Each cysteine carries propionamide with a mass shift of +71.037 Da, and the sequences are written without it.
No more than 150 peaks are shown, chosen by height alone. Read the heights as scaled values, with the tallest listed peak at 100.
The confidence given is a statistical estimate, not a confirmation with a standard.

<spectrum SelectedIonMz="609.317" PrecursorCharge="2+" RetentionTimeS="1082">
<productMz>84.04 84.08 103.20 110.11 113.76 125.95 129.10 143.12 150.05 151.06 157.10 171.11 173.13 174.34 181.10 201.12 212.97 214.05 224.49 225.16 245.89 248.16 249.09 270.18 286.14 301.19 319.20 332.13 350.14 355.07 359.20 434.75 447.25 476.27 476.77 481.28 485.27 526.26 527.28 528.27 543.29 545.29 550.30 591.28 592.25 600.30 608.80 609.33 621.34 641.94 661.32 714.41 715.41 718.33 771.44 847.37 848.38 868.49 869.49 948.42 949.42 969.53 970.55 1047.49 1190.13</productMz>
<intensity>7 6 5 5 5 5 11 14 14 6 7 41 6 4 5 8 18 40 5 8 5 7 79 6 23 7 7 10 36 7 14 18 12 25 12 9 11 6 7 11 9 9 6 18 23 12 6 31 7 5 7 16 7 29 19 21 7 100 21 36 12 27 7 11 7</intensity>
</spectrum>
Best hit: TM(ox)TPGPAVQATK (90%)
Chemical formula: C51H88N14O18S | Calculated mass: 1216.6122 Da | Intensity explained: 49% | Bond coverage: 7 of 11 | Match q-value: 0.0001 | Source protein: Unconventional myosin-VI (MYO6, A0AAA9S676)
Fragment matches: immonium Q-17 at 84.04 | immonium K-17 at 84.08 | y_1-18 at 129.10 | y_2 at 248.16 | b_2 at 249.09 | b_3-64 at 286.14 | y_3-18 at 301.19 | y_3 at 319.20 | b_3-18 at 332.13 | b_3 at 350.14 | y_9(2+) at 434.75 | y_4 at 447.25 | y_10-18(2+) at 476.27 | y_10-18(2+) 13C at 476.77 | y_10(2+) at 485.27 | int PGPAVQ at 550.30 | precursor-18(2+) at 600.30 | y_7 at 714.41 | y_7 13C at 715.41 | y_8 at 771.44 | y_9 at 868.49 | y_9 13C at 869.49 | y_10 at 969.53
Probably mixed in: VAVTEGCQPSR, charge 2, m/z 609.30; its peaks: b_2 at 171.11 | b_3 at 270.18 | y_3 at 359.20 | y_6 at 718.33 | y_7 at 847.37 | y_8 at 948.42 | y_9 at 1047.49

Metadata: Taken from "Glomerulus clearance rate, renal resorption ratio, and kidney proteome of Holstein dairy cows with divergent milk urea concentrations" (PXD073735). Derived from Bos taurus. Recorded for this sample: strain: German Holstein; material: kidney cortex and medulla; medium: total mixed ration, 15% crude protein. The enzyme used for digestion was trypsin. MS/MS acquired on Q Exactive HF.